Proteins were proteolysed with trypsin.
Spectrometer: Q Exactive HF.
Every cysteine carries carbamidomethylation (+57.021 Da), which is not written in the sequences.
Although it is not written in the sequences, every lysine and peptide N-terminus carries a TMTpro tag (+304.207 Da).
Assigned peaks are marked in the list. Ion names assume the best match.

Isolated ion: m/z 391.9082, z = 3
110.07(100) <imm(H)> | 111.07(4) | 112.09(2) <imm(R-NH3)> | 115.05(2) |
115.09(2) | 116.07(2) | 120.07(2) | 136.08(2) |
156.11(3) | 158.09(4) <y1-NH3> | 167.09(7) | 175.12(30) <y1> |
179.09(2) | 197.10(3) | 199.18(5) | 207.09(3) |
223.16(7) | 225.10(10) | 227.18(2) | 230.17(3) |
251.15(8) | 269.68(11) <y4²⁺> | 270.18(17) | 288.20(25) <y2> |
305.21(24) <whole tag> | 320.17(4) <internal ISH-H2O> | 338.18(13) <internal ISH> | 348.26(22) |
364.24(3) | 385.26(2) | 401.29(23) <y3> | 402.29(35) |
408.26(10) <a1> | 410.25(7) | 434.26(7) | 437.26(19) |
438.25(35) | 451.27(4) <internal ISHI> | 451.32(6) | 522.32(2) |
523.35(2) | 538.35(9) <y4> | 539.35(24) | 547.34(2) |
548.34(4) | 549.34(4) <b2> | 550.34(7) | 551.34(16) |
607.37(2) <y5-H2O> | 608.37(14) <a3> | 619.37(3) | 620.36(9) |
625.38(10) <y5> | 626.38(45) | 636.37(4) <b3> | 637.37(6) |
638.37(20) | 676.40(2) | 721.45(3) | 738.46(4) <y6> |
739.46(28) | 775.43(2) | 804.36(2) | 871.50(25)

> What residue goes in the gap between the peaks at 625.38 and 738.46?
Between the peaks lies a gap of 113.08, matching leucine or isoleucine (L/I), for which the residue mass is 113.08.

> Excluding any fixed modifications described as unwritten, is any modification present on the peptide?
No, nothing to report.

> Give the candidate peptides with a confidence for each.
#1 MISHIIR: confident